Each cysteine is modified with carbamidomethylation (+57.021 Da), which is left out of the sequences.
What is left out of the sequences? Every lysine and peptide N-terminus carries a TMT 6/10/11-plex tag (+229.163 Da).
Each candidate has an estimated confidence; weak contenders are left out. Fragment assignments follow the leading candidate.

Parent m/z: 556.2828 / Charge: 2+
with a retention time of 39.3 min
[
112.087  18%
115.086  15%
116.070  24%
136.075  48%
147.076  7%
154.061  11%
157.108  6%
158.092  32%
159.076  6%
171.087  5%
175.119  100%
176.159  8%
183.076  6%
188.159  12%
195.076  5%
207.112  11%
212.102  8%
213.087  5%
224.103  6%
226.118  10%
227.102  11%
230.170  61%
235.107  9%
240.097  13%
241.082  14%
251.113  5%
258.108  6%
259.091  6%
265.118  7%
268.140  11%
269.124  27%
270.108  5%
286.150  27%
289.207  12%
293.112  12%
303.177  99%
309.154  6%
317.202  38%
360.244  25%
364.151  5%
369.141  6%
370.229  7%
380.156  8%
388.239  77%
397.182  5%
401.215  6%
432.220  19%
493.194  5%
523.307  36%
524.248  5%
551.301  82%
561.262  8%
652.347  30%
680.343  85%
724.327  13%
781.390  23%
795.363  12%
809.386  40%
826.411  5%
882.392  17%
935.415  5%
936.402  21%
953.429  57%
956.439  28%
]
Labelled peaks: 175.119 -> y1 +R, 303.177 -> y2 +Q, 432.220 -> y3 +E, 561.262 -> y4 +E, 724.327 -> y5 +Y, 795.363 -> y6 +A, 317.202 -> b1 +S, 388.239 -> b2 +A, 551.301 -> b3 +Y, 680.343 -> b4 +E, 809.386 -> b5 +E, 157.108 -> y1-H2O, 158.092 -> y1-NH3, 286.150 -> y2-NH3, 370.229 -> b2-H2O, 289.207 -> a1, 360.244 -> a2, 523.307 -> a3, 652.347 -> a4, 781.390 -> a5, 207.112 -> int(AY-CO), 235.107 -> int(AY), 240.097 -> int(EQ-H2O), 241.082 -> int(EE-H2O), 258.108 -> int(EQ), 259.091 -> int(EE), 265.118 -> int(YE-CO), 293.112 -> int(YE), 364.151 -> int(AYE), 493.194 -> int(AYEE), 112.087 -> immonium R-NH3, 136.075 -> immonium Y, 230.170 -> intact tag
Peptide call: SAYEEQR - 0.99
Molecular formula: C44[13C]4H75N12[15N]O17
Calculated mass: 1110.5508 Da
Matched intensity: 73%
Source protein: Eukaryotic translation initiation factor 3 subunit A (EIF3A, Q14152)
Residues: 712-718
Protein's organism: Homo sapiens
Order taken from the database: none

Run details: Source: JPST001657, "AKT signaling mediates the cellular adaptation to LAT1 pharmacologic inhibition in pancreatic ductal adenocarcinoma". Biological source: Homo sapiens. Experimental condition: strain: MIA PaCa-2; material: cells. Proteins were proteolysed with trypsin. The experiment used Q Exactive as its mass spectrometer.